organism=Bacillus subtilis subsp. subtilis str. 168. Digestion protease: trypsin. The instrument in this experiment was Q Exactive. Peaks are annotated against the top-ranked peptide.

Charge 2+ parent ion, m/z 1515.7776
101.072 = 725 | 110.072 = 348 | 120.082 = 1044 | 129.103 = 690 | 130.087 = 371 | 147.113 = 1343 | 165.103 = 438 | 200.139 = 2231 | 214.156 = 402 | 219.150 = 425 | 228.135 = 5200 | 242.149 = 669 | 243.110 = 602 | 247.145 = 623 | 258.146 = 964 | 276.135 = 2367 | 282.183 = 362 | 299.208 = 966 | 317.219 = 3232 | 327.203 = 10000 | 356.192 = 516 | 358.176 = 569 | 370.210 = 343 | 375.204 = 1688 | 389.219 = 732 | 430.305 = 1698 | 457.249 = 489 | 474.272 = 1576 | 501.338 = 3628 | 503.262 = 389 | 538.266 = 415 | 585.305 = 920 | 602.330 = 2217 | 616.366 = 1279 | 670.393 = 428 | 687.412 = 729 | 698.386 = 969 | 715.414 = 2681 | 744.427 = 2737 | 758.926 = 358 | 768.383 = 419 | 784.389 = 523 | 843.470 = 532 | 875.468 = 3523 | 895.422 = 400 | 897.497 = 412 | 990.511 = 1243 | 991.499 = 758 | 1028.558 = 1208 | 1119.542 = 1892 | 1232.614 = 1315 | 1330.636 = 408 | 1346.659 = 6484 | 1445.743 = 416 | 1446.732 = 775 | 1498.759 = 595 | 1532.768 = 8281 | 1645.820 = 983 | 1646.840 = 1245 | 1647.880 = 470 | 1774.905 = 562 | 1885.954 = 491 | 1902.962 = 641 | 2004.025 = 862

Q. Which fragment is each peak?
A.
327.203	b3+
1532.768	y15+
1346.659	y13+
228.135	b2+
501.338	y5+
875.468	y9+
317.219	y3+
744.427	y8+
715.414	b6+
276.135	internal FQ
200.139	a2+
602.330	b5+
1119.542	y11+
430.305	y4+
375.204	internal VFQ
474.272	b4+
147.113	y1+
1232.614	y12+
616.366	y6+
990.511	y10+
1028.558	b10+
120.082	Imm-F
1645.820	y16+
698.386	b6-NH3+
299.208	a3+
585.305	b5-NH3+
389.219	internal FQI
687.412	y7+
101.072	Imm-Q
129.103	y1-H2O+
242.149	internal QI
247.145	internal VF
243.110	internal GAN
358.176	internal TQQ
843.470	b8+
356.192	internal IGAN
457.249	b4-NH3+
219.150	internal VF-CO
1445.743	y14+
214.156	internal QI-CO
130.087	y1-NH3+
370.210	internal QQI

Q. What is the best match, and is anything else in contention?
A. NLVFQIGANATQQISVNIEDMGADALGIK
P(correct): 0.99

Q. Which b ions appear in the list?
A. b2, b3, b4, b5, b6, b8 and b10.

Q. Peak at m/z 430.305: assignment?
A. m/z 430.305, ion y4+, the last 4 residues (LGIK), charge 1+.

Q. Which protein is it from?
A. Flagellin (hag, P02968), residues 154 to 182.

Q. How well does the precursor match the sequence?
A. Expected m/z 1515.7819; deviation -2.8 ppm.